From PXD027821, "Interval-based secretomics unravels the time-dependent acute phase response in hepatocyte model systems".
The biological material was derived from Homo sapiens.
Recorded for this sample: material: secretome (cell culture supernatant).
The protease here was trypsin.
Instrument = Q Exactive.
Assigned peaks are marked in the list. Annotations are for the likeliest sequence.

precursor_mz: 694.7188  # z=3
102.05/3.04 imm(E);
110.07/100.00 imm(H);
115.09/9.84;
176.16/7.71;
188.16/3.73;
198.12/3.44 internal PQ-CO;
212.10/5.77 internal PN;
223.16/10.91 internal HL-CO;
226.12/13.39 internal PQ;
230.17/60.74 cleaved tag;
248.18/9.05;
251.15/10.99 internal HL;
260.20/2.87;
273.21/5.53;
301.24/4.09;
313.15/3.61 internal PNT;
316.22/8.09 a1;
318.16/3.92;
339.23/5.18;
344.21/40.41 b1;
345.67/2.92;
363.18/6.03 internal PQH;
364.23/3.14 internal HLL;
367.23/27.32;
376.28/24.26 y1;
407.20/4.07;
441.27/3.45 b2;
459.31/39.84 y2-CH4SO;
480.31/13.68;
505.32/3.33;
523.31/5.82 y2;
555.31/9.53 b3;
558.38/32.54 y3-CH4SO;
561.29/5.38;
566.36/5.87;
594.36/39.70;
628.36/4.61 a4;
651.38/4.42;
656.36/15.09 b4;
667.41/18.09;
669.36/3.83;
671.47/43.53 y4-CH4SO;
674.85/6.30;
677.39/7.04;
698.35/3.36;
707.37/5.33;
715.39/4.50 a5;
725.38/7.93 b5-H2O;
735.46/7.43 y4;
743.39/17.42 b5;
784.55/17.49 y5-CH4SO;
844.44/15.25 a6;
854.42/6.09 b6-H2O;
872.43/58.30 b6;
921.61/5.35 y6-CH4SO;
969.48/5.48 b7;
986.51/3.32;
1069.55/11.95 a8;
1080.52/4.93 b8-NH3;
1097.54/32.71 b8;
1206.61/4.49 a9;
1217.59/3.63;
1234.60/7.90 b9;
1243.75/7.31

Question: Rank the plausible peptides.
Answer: (+229.16)-NPNTSEPQHLLVM(+15.99)K(+229.16) (confidence 0.99)

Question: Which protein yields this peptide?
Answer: Sodium/potassium-transporting ATPase subunit alpha-1 (ATP1A1, P05023), residues 495 to 508.

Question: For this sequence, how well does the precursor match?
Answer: The error is 0.0 ppm, given a calculated m/z of 694.7188.

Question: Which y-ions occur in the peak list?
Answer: y1, y2 and y4.

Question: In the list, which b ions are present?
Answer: b1, b2, b3, b4, b5, b6, b7, b8 and b9.